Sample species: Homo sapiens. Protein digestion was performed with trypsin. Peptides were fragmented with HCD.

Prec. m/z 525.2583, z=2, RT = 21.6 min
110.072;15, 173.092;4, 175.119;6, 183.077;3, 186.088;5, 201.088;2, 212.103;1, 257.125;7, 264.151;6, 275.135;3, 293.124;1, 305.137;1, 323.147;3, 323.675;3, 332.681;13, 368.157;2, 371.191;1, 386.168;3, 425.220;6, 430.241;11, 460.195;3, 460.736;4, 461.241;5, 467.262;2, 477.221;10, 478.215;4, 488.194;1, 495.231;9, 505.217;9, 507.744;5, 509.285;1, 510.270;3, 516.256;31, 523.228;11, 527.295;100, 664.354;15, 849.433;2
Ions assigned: 175.119 is y1, 430.241 is y4, 527.295 is y5, 264.151 is y5^2, 664.354 is y6, 332.681 is y6^2, 849.433 is y8, 425.220 is y8^2, 460.736 is y9^2, 201.088 is b2, 386.168 is b4, 523.228 is b5, 509.285 is y5-H2O, 510.270 is y5-NH3, 323.675 is y6-H2O^2, 183.077 is b2-H2O, 368.157 is b4-H2O, 505.217 is b5-H2O, 173.092 is a2, 495.231 is a5, 516.256 is precursor-H2O^2, 186.088 is int(GQ), 257.125 is int(AGQ), 323.147 is int(GQH), 110.072 is imm H, 461.241 is y9^2+i
Match: EAGQHPPSAR
Assignment confidence: firm
Could also be: n/a
Mods: none | Calculated mass: 1048.5050 Da | Mass error: -2.8 ppm | Taxon: Homo sapiens